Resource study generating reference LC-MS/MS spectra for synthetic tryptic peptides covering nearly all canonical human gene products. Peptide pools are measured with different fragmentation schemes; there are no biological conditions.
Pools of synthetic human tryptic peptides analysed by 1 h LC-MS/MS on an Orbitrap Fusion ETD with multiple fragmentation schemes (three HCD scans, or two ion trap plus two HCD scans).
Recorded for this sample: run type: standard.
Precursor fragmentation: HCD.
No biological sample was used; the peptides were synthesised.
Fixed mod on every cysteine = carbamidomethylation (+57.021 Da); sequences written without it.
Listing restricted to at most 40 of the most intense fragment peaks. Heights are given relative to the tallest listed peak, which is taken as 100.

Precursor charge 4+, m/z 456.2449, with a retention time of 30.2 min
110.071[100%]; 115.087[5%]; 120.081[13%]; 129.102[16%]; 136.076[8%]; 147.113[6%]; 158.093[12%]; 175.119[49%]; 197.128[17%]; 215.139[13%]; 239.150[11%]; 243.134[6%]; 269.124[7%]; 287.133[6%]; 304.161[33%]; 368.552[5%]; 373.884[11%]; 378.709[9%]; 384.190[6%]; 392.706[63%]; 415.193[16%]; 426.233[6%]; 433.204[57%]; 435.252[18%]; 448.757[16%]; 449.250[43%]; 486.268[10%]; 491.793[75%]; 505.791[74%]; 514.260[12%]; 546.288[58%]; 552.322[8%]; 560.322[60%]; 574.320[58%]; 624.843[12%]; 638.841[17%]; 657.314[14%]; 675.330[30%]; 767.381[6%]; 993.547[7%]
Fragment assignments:
mz,ion
175.119,y1 +R
304.161,y2 +E
433.204,y3 +E
546.288,y4 +L
675.330,y5 +E
514.260,b4
392.706,b6++ +NR
449.250,b7++ +L
505.791,b8++ +L
574.320,b9++ +H
638.841,b10++ +E
426.233,b10+++
158.093,y1-NH3
287.133,y2-NH3
415.193,y3-H2O
657.314,y5-H2O
239.150,b2-NH3
120.081,b2-NH3++
767.381,b6-NH3
384.190,b6-NH3++
993.547,b8-NH3
486.268,a4
215.139,internal-EL-CO
243.134,internal-EL
110.071,imm(H)
Top candidate: VREENRLLHELEER
P(correct): 99%
Competing matches: none
Share of listed intensity explained: 73% | Stretches of unproven order: V1-E4, N5-R6